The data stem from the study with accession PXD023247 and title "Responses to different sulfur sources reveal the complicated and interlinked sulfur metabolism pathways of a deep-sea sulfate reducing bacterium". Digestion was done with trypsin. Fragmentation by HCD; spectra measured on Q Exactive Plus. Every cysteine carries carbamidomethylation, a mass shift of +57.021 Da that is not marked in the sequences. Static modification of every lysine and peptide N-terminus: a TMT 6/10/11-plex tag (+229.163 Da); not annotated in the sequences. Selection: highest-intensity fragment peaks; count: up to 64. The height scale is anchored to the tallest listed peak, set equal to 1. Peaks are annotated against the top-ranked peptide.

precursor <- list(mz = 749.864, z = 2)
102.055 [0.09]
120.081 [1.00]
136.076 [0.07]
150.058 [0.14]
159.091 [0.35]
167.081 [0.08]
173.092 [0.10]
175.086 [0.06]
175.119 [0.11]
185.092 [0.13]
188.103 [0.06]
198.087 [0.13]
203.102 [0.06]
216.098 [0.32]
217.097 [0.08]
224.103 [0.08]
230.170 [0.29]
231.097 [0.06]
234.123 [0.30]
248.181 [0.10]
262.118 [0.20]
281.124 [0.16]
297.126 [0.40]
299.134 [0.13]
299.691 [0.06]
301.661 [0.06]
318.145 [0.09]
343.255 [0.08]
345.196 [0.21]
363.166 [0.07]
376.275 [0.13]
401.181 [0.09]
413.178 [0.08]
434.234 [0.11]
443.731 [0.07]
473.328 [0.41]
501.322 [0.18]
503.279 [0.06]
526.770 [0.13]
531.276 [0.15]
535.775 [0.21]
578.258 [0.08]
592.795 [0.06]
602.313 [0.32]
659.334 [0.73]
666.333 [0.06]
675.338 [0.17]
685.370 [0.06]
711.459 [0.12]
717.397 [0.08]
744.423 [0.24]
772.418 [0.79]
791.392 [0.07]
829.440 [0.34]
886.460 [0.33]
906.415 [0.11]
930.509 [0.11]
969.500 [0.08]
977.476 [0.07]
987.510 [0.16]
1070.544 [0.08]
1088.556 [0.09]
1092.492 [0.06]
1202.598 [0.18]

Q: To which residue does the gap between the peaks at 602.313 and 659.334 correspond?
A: It works out to 57.021, which fits glycine (G) (residue mass 57.021).

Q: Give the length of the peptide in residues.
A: Residues: 12.

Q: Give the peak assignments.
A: 150.058 [y1]; 297.126 [y2]; 345.196 [b1]; 531.276 [b2]; 602.313 [b3]; 659.334 [b4]; 772.418 [b5]; 829.440 [b6]; 886.460 [b7]; 987.510 [b8]; 1088.556 [b9]; 1202.598 [b10]; 969.500 [b8-H2O]; 1070.544 [b9-H2O]; 503.279 [a2]; 744.423 [a5]; 185.092 [int. TT-H2O]; 188.103 [int. TN-CO]; 198.087 [int. TN-H2O]; 203.102 [int. TT]; 216.098 [int. TN]; 234.123 [int. NF-CO]; 262.118 [int. NF]; 363.166 [int. TNF]; 120.081 [imm F]; 159.091 [imm W]; 230.170 [whole tag]

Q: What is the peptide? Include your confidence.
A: DWAGIGGTTNFM
P(correct): 99%
Could also be: none

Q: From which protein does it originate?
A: Periplasmic [NiFe] hydrogenase large subunit (DQK91_07035, A0A6P1ZIP9), residues 273 to 284.